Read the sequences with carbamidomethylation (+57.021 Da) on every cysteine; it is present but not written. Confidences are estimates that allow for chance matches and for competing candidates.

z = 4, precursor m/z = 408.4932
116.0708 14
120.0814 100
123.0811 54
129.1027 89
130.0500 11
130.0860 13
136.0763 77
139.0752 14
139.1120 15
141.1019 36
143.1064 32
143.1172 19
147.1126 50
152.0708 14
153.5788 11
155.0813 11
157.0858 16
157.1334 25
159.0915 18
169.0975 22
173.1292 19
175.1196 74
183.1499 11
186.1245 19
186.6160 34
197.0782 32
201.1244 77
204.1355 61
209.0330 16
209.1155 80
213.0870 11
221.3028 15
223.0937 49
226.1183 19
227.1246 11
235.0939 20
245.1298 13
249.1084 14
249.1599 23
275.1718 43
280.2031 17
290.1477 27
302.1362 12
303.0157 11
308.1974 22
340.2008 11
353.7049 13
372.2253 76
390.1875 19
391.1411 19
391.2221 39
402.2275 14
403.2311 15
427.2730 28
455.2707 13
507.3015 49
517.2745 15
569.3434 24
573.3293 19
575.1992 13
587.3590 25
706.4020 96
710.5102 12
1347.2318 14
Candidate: LRDIAHPPLFVPAGK
Chance of being right: 99%
Elemental formula: C77H123N21O18
Mass error: +5.0 ppm
Share of listed intensity explained: 38%
Protein: HlyC/CorC family transporter (NITMOv2_2300, A0A0K2GCM9)
Species: Nitrospira moscoviensis
Measured neutral mass: 1629.944 Da
Order not shown by the fragments: L1-A5, P8-L9, F10-V11
Peaks accounted for:
116.0708 14 ?
120.0814 100 immonium F
123.0811 54 ?
129.1027 89 y1-H2O
130.0500 11 ?
130.0860 13 y1-NH3
136.0763 77 ?
139.0752 14 ?
139.1120 15 ?
141.1019 36 ?
143.1064 32 ?
143.1172 19 ?
147.1126 50 y1
152.0708 14 ?
153.5788 11 ?
155.0813 11 ?
157.0858 16 ?
157.1334 25 ?
159.0915 18 ?
169.0975 22 ?
173.1292 19 ?
175.1196 74 ?
183.1499 11 ?
186.1245 19 y2-H2O
186.6160 34 y4++
197.0782 32 ?
201.1244 77 ?
204.1355 61 y2
209.0330 16 ?
209.1155 80 ?
213.0870 11 ?
221.3028 15 ?
223.0937 49 ?
226.1183 19 internal-PAG
227.1246 11 ?
235.0939 20 ?
245.1298 13 ?
249.1084 14 ?
249.1599 23 ?
275.1718 43 y3
280.2031 17 ?
290.1477 27 ?
302.1362 12 ?
303.0157 11 ?
308.1974 22 internal-PPL
340.2008 11 ?
353.7049 13 b6++
372.2253 76 y4
390.1875 19 ?
391.1411 19 ?
391.2221 39 ?
402.2275 14 b7++
403.2311 15 ?
427.2730 28 ?
455.2707 13 ?
507.3015 49 b9++
517.2745 15 ?
569.3434 24 b5
573.3293 19 ?
575.1992 13 ?
587.3590 25 ?
706.4020 96 b6
710.5102 12 ?
1347.2318 14 ?

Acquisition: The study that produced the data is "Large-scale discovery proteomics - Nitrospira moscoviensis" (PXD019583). This one is from Nitrospira moscoviensis. Sample details: strain: M-1; genome: NZ_CP011801.1; material: cells; medium: NOB mineral salts medium with nitrite; setting: membrane bioreactor, steady state; extract: membrane protein fraction (DDM solubilised). The protein sample was treated with trypsin for digestion. Acquired on Q Exactive.